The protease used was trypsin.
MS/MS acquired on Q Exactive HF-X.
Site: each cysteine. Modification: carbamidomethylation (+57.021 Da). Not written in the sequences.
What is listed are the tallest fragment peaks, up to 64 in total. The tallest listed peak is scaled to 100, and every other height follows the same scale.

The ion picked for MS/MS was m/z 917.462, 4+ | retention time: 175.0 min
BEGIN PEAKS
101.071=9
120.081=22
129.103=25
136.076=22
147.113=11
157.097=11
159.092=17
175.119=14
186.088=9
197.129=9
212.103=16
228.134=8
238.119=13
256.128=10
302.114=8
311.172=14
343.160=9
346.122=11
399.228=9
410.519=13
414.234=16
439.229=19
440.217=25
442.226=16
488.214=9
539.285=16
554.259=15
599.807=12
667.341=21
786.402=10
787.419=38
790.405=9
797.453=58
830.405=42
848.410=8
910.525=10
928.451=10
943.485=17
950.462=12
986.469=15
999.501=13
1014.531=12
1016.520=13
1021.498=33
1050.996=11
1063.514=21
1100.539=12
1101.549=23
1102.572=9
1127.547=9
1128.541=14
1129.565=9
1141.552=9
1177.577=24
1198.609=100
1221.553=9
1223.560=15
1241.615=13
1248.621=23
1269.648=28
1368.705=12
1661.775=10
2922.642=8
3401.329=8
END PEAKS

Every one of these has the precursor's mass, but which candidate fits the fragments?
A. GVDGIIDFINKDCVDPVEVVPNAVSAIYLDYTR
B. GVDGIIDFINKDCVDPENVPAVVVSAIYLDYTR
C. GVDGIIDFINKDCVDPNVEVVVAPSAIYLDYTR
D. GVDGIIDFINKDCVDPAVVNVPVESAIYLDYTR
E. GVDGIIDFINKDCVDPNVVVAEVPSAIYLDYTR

GVDGIIDFINKDCVDPNVEVVVAPSAIYLDYTR, option C.

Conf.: 99%
Peak identities: 120.081 F immonium, 129.103 a(2)+, 136.076 Y immonium, 157.097 b(2)+, 175.119 y(1)+, 212.103 int. PN, 228.134 int. IN, 238.119 int. APS-H2O, 256.128 int. APS, 311.172 int. PNV, 343.160 int. NVE, 414.234 a(5)+, 439.229 y(3)+, 442.226 b(5)+, 539.285 int. PNVEV, 554.259 y(4)+, 599.807 y(10)++, 667.341 y(5)+, 830.405 y(6)+, 943.485 y(7)+, 986.469 b(18)++, 1014.531 y(8)+, 1050.996 b(19)++, 1100.539 b(20)++, 1101.549 y(9)+, 1141.552 b(21)-NH3++, 1198.609 y(10)+, 1269.648 y(11)+, 1368.705 y(12)+, 1661.775 b(15)+